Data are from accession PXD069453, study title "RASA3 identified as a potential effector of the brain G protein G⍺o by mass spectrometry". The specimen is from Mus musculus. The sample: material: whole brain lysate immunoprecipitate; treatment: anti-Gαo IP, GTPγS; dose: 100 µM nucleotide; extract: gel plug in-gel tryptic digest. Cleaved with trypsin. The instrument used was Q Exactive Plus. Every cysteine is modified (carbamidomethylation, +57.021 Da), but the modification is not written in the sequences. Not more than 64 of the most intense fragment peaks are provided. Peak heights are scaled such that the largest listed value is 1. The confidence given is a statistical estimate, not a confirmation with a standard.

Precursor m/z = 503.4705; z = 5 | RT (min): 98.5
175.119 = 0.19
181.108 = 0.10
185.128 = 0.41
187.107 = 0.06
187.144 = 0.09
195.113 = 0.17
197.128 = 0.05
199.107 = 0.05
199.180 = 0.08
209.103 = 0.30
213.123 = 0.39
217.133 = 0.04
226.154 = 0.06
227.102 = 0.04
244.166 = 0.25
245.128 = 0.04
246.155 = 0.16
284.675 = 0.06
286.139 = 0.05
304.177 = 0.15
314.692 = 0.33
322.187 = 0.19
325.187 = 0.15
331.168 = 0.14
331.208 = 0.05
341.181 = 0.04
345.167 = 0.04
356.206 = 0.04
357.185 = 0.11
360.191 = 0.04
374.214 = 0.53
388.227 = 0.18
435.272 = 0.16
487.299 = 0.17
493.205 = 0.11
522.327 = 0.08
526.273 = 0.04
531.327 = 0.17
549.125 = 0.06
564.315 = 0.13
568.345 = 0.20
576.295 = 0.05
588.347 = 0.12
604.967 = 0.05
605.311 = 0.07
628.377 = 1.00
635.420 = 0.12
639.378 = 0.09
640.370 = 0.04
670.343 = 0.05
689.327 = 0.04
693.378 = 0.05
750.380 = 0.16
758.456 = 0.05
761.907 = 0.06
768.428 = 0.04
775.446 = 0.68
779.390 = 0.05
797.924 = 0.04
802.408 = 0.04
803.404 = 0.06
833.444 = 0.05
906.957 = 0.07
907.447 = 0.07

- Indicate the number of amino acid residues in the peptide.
  Length: 23 residues.

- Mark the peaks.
  175.119 is y1; 181.108 is a2; 209.103 is b2; 246.155 is y2; 286.139 is int ADV; 304.177 is b3-H2O; 322.187 is b3; 356.206 is y3-H2O; 357.185 is y3-NH3; 374.214 is y3; 435.272 is b4; 487.299 is y4; 564.315 is b5; 588.347 is y5; 604.967 is b17 3+; 693.378 is y12 2+; 750.380 is b7; 758.456 is y7; 761.907 is y13 2+; 906.957 is b17 2+

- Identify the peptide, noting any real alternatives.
  HALLEADVAAHQDRIDGITIQAR - confident

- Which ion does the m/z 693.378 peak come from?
  The peak at m/z 693.378 is y12 2+: the last 12 residues (QDRIDGITIQAR), charge 2+.